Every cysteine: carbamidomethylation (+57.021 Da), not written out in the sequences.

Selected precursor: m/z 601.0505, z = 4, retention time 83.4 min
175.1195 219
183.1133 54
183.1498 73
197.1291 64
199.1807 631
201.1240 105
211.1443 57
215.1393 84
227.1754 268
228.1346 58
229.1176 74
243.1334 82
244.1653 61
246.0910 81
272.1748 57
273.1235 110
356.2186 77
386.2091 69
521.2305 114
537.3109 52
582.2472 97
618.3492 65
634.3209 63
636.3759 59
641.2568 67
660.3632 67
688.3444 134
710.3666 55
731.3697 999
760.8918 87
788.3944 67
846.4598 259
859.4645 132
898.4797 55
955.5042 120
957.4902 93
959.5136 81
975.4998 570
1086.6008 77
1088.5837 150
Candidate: VCANHWITTTMNLKPLSGSDR, 90%
Mods: only the fixed ones; Chemical formula: C102H165N31O32S2; Calculated mass: 2400.1678 Da; Error: +2.1 ppm; Bonds covered: 9 of 20; From protein: E3 SUMO-protein ligase RanBP2 (Ranbp2, Q9ERU9); Protein positions: 1920-1940; Protein's organism: Mus musculus
Fragment matches: y1 = 175.1195, y5 = 521.2305, y6 = 634.3209, y7 = 731.3697, y8 = 859.4645, y10 = 1086.6008, y13(2+) = 710.3666, y14(2+) = 760.8918, b5 = 582.2472, y2-NH3 = 273.1235, b17-H2O(2+) = 975.4998, int LS-H2O = 183.1133, int PL-CO = 183.1498, int IT-H2O = 197.1291, int LS = 201.1240, int PL = 211.1443, int IT = 215.1393, int NL = 228.1346, int MN = 246.0910

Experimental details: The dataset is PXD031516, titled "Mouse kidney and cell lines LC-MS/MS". In terms of species, the sample is from Mus musculus. Tissue lysed, protein reduced/alkylated, digested (Trypsin/Lys-C on S-traps or LysN in urea), MCX/C18 cleanup; nanoLC C18 on Q Exactive Plus (top10 DDA) or EvoSep One with Orbitrap Fusion (DIA, 16 m/z windows). The sample: genotype: wild type. Enzymatic digestion was performed using trypsin. The technique used to fragment the peptides was HCD.